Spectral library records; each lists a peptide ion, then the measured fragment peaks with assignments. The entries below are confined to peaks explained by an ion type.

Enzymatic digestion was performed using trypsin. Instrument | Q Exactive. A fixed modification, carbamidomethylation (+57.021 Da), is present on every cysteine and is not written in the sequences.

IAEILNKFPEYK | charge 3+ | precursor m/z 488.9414
102.055 = 19 (E immonium)
120.080 = 44 (F immonium)
129.102 = 64 (y1-H2O)
130.086 = 28 (y1-NH3)
136.076 = 33 (Y immonium)
147.112 = 40 (y1)
157.133 = 40 (a2)
173.092 = 30 (int(AE-CO))
185.128 = 27 (b2)
199.107 = 13 (int(PE-CO))
199.180 = 18 (int(IL-CO))
201.087 = 70 (int(AE))
209.092 = 5 (int(PE-H2O))
217.134 = 3 (int(FP-CO))
227.102 = 30 (int(PE))
227.175 = 6 (int(IL))
228.133 = 7 (int(LN))
245.128 = 4 (int(FP))
292.164 = 10 (y2-H2O)
310.175 = 74 (y2)
314.170 = 34 (b3)
374.170 = 8 (int(FPE))
390.164 = 18 (int(PEY))
390.213 = 6 (int(NKF))
421.207 = 10 (y3-H2O)
427.253 = 6 (b4)
439.218 = 6 (y3)
463.241 = 3 (y7^2)
503.296 = 10 (int(LNKF))
518.258 = 5 (y4-H2O)
519.783 = 3 (y8^2)
536.269 = 100 (y4)
665.329 = 7 (y5-H2O)
683.336 = 41 (y5)
811.431 = 13 (y6)
908.443 = 3 (y7-NH3)
925.471 = 22 (y7)
1038.556 = 16 (y8)
Estimated probability: 99%

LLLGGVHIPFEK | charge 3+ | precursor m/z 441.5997
102.055 = 11 (E immonium)
110.072 = 22 (H immonium)
120.081 = 4 (F immonium)
129.103 = 25 (y1-H2O)
130.087 = 22 (y1-NH3)
147.113 = 24 (y1)
171.113 = 5 (int(LG))
199.181 = 100 (a2)
223.156 = 10 (int(HI-CO))
227.176 = 19 (b2)
228.135 = 9 (int(LGG))
245.129 = 7 (int(PF))
251.151 = 16 (int(HI))
258.145 = 15 (y2-H2O)
276.156 = 11 (y2)
294.157 = 5 (int(GVH))
351.178 = 21 (int(GGVH))
374.172 = 9 (int(PFE))
423.224 = 7 (y3)
492.269 = 27 (y9^2)
502.266 = 3 (y4-H2O)
520.278 = 78 (y4)
548.812 = 9 (y10^2)
633.361 = 20 (y5)
770.422 = 29 (y6)
983.531 = 10 (y9)
Estimated probability: 99%

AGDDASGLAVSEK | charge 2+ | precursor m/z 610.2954
101.071 = 23 (a2)
127.051 = 9 (int(SG-H2O))
129.066 = 51 (b2)
129.103 = 16 (y1-H2O)
130.086 = 16 (y1-NH3)
141.066 = 16 (int(AS-H2O))
145.061 = 3 (int(SG))
147.113 = 30 (y1)
159.078 = 13 (int(AS))
173.056 = 18 (int(GD))
187.072 = 11 (int(DA))
187.108 = 3 (int(VS))
189.088 = 6 (int(SE-CO))
199.072 = 6 (int(SE-H2O))
203.066 = 9 (int(DD-CO))
216.098 = 7 (a3)
217.082 = 7 (int(SE))
231.061 = 24 (int(DD))
242.150 = 18 (int(GLA))
244.093 = 44 (b3)
256.093 = 7 (int(DAS-H2O))
258.146 = 34 (y2-H2O)
274.103 = 3 (int(DAS))
276.156 = 12 (y2)
288.083 = 35 (int(GDD))
302.099 = 5 (int(DDA))
329.182 = 26 (int(ASGL))
331.126 = 12 (a4)
341.109 = 17 (b4-H2O)
341.219 = 12 (int(GLAV))
359.120 = 25 (b4)
363.188 = 100 (y3)
402.163 = 4 (a5)
430.155 = 4 (b5)
462.257 = 39 (y4)
533.293 = 41 (y5)
646.375 = 11 (y6)
669.282 = 4 (b8-H2O)
703.399 = 61 (y7)
772.418 = 5 (y8-H2O)
790.431 = 93 (y8)
861.474 = 38 (y9)
976.492 = 13 (y10)
1091.515 = 6 (y11)
1148.555 = 4 (y12)
Estimated probability: 99%